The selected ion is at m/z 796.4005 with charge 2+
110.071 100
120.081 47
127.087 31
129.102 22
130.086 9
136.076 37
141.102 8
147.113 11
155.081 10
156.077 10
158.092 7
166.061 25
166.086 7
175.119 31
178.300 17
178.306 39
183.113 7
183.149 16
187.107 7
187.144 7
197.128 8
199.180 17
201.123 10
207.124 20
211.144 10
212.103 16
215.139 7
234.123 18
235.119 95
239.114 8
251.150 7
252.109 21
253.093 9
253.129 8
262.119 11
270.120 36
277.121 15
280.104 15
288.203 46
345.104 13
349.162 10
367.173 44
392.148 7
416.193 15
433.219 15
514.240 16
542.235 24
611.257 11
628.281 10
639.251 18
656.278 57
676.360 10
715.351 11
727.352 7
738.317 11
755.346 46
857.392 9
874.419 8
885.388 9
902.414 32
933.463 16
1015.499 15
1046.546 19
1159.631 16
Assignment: [Formyl]-VYNHNVFIPIPHN (weak, 55%); or another sequence or form (weak, 45%)
Neutral mass: 1590.786 Da
Peak annotations: 110.071 (Imm-H) | 120.081 (Imm-F) | 136.076 (Imm-Y) | 252.109 (y2-H2O) | 253.093 (y2-NH3) | 270.120 (y2) | 349.162 (y3-H2O) | 367.173 (y3) | 514.240 (a4) | 542.235 (b4) | 628.281 (a5) | 639.251 (b5-NH3) | 656.278 (b5) | 727.352 (a6) | 738.317 (b6-NH3) | 755.346 (b6) | 874.419 (a7) | 885.388 (b7-NH3) | 902.414 (b7) | 1015.499 (b8)

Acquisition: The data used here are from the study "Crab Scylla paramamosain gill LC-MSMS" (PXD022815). The biological material was derived from Scylla paramamosain. Digestion was done with trypsin. Setup: Orbitrap Fusion Lumos, HCD.